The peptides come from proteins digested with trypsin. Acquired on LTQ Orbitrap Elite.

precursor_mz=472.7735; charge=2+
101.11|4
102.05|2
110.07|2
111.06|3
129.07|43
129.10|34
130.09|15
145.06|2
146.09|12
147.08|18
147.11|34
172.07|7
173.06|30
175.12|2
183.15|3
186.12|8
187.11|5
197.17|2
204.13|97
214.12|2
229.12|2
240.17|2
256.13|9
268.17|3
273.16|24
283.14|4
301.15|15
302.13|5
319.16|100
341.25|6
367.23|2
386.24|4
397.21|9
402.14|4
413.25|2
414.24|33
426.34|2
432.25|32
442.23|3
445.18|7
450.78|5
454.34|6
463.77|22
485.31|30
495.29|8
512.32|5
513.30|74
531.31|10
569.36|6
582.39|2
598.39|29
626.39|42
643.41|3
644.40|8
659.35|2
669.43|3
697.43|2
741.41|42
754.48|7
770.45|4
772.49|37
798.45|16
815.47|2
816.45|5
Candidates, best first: not identified